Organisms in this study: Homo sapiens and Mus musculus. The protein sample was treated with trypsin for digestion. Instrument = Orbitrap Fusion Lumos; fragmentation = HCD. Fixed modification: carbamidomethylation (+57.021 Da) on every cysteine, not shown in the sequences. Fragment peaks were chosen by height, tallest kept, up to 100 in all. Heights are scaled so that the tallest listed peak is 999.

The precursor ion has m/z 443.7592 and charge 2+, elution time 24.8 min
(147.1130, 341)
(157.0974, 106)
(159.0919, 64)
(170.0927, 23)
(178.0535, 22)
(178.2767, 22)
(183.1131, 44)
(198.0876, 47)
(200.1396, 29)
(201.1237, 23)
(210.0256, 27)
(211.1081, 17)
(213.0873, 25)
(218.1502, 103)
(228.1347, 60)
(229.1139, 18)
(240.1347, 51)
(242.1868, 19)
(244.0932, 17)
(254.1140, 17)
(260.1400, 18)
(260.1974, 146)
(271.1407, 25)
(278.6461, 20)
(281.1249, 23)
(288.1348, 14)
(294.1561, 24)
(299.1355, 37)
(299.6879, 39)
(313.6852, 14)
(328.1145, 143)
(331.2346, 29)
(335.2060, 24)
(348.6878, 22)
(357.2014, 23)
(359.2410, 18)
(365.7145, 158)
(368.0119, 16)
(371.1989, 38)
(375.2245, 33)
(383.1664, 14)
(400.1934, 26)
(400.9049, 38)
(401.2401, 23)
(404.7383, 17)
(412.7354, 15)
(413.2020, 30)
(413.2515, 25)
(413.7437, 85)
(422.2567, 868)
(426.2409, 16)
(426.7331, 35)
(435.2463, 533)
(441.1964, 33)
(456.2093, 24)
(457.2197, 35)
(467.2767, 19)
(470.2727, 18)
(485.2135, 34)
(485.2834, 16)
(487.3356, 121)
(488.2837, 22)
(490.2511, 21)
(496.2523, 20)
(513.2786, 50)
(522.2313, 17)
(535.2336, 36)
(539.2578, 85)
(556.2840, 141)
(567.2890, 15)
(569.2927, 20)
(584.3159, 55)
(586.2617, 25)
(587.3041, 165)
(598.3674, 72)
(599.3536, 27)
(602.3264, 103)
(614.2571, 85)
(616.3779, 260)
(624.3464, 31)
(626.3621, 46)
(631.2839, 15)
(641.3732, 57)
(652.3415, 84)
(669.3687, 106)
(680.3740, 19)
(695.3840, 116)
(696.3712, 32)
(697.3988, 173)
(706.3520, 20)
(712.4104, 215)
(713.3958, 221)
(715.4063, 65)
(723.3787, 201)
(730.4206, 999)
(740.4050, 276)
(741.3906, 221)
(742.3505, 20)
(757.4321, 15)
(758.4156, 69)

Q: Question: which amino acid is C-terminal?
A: Lysine, symbol K.

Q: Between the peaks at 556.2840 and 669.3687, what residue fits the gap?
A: Delta = 113.0847; match: leucine or isoleucine (L/I) (residue mass 113.0841).

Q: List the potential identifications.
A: [Carbamyl]-LNERLAK (prob. 0.90)

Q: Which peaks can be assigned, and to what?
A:
- 147.1130: y1
- 157.0974: b1
- 200.1396: y2-18
- 201.1237: y2-17
- 218.1502: y2
- 244.0932: internal NE
- 254.1140: b2-17
- 271.1407: b2
- 278.6461: b4^2+
- 299.6879: y5-18^2+
- 331.2346: y3
- 357.2014: y6-17^2+
- 365.7145: y6^2+
- 400.1934: internal NER
- 435.2463: prec-17^2+
- 470.2727: internal ERLA
- 487.3356: y4
- 513.2786: internal NERL
- 539.2578: b4-17
- 556.2840: b4
- 598.3674: y5-18
- 599.3536: y5-17
- 616.3779: y5
- 641.3732: a5
- 652.3415: b5-17
- 669.3687: b5
- 712.4104: y6-18
- 713.3958: y6-17
- 723.3787: b6-17
- 730.4206: y6
- 740.4050: b6

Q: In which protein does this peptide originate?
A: 60 kDa heat shock protein, mitochondrial (HSPD1, P10809, Homo sapiens), residues 390 to 396; the same sequence is also encoded elsewhere (other genes: 1).

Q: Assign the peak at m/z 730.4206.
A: m/z 730.4206 is assigned as y6, that is, the last 6 residues (NERLAK), charge 1+.

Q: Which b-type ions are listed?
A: b1, b2, b4, b5 and b6.

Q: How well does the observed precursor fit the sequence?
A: The expected m/z is 443.7589, making the error +0.7 ppm.